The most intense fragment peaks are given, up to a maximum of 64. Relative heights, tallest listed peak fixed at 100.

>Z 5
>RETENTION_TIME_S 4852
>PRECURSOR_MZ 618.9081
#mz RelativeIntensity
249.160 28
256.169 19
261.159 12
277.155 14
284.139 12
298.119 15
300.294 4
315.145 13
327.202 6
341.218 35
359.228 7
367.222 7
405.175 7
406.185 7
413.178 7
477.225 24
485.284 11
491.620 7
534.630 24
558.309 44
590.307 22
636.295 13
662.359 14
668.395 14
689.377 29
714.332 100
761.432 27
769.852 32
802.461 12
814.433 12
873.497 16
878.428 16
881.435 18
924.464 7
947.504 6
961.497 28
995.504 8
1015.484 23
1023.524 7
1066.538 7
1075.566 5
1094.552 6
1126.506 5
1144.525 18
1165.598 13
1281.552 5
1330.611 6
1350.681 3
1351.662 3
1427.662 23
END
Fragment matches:
  636.295 y5
  878.428 y7 +LE
  1015.484 y8 +H
  1144.525 y9 +E
  1330.611 y10 +W
  1427.662 y11 +P
  714.332 y11(2+)
  256.169 b3 +ALA
  327.202 b4 +A
  1126.506 y9-18
  769.852 y12-17(2+)
  405.175 int. AAFD
  662.359 int. PHKADL
Candidates, best first:
1. ALAAFDPHKADLVWQPWEHLESSWEK 0.90
Mods: none; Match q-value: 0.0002; Taxon: Mus musculus; Observed mass: 3089.504 Da; Order not shown by the fragments: A1-A3, F5-Q15, L20-E21, S22-K26

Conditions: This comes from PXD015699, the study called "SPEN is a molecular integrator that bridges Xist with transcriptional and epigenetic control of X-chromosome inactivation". Species of origin: Mus musculus. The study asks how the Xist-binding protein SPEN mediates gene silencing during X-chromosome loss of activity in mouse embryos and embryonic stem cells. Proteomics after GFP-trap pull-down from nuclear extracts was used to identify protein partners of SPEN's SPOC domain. Recorded for this sample: material: nuclear extract; extract: GFP-trap immunoprecipitate. Protein cleavage by trypsin. Which instrument and fragmentation? Q Exactive HF-X and HCD.